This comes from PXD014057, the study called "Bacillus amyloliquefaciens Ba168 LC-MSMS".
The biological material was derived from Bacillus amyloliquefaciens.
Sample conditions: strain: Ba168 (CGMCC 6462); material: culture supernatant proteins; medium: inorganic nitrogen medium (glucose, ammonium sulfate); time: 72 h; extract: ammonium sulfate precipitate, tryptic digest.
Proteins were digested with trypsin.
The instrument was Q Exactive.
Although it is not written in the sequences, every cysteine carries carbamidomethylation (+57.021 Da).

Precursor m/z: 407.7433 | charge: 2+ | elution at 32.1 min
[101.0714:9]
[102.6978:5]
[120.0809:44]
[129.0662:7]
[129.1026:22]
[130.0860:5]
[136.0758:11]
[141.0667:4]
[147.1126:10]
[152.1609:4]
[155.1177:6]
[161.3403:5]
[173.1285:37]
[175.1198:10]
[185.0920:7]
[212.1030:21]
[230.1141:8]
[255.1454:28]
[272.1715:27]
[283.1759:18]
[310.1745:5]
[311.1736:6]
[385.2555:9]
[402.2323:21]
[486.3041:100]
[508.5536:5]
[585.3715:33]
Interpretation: GATVTIPR
Conf.: very strong, 99%
Not ruled out: none
Mods: none; Elemental formula: C35H63N11O11; Calculated monoisotopic mass: 813.4709 Da; Error: +1.5 ppm; Intensity explained: 55%; Bonds covered: 6 of 7; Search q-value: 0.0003; Observed mass: 813.472 Da
Peaks accounted for: a2+ = 101.0714 | b2+ = 129.0662 | y1+ = 175.1198 | b3-H2O+ = 212.1030 | b3+ = 230.1141 | y2-NH3+ = 255.1454 | y2+ = 272.1715 | b4-H2O+ = 311.1736 | y3+ = 385.2555 | y4+ = 486.3041 | y5+ = 585.3715